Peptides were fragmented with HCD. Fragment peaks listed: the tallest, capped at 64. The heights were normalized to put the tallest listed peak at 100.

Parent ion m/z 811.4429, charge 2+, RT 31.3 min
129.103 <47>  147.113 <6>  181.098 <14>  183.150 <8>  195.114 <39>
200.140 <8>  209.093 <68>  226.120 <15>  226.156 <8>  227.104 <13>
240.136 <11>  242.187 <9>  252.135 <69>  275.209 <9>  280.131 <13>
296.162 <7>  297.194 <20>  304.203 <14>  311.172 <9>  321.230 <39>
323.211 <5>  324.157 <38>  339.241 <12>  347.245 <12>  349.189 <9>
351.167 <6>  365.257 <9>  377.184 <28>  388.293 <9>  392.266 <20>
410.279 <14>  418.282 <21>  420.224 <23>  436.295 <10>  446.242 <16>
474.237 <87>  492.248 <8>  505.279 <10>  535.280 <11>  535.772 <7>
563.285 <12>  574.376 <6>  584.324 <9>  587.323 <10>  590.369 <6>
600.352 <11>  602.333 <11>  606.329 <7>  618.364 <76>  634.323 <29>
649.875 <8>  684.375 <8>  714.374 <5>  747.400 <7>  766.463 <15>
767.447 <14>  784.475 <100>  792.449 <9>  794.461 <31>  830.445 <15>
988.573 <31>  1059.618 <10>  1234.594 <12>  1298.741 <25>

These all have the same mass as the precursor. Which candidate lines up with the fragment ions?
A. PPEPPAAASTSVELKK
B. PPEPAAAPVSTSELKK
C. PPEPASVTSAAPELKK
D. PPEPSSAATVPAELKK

Answer: B, PPEPAAAPVSTSELKK.

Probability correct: 99%
Peak labels:
| m/z | ion |
|---|---|
| 474.237 | b5-H2O |
| 129.103 | y1-H2O |
| 195.114 | b2 |
| 324.157 | b3 |
| 988.573 | y9 |
| 634.323 | b7 |
| 1298.741 | y13 |
| 830.445 | b9 |
| 1234.594 | b13 |
| 563.285 | b6 |
| 240.136 | internal PAA |
| 1059.618 | y10 |
| 792.449 | y7 |
| 311.172 | internal PAAA |
| 388.293 | y3 |
| 275.209 | y2 |
| 649.875 | y13 2+ |
| 492.248 | b5 |
| 606.329 | a7 |
| 296.162 | a3 |
| 147.113 | y1 |